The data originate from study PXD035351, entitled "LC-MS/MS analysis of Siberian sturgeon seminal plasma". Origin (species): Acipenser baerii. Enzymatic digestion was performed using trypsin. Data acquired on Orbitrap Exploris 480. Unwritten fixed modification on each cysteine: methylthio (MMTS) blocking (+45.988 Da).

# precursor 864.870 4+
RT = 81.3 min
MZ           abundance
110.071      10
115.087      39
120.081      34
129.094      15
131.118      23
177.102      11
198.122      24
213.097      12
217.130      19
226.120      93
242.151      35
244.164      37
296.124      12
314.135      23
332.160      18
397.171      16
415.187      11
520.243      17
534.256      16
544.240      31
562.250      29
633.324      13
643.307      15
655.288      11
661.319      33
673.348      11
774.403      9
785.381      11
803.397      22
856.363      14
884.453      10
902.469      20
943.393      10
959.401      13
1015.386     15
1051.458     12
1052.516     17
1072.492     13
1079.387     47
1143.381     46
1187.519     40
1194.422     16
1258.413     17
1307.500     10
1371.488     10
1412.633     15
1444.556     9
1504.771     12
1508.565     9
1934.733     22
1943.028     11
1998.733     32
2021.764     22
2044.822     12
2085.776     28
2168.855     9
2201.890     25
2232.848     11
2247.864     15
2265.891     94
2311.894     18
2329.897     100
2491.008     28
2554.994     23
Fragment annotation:
ion	m/z
imm. H	110.071
imm. F	120.081
b2	242.151
y2	244.164
internal-PDT-H2O	296.124
internal-PDT	314.135
internal-PFS	332.160
y4	520.243
internal-PFSPD	544.240
internal-PDTTF	562.250
internal-PDTTFV	661.319
b7-H2O	785.381
b7	803.397
b8-H2O	884.453
b8	902.469
y9-CH4SO	1079.387
y9	1143.381
y10	1258.413
y11-CH4SO	1307.500
y11	1371.488
y12-CH4SO	1444.556
y12	1508.565
y16-CH4SO	1934.733
y16	1998.733
y17-CH4SO	2021.764
y17	2085.776
y18-CH4SO	2168.855
y18	2232.848
y19-CH4SO	2265.891
y19-H2O	2311.894
y19	2329.897
y21-CH4SO	2491.008
y21	2554.994
Peptide: IQPDTTFVPQPFSPDMFHLDPDM(+15.99)CDM(+15.99)EPK
P(correct): 35%
Other possibilities: none in contention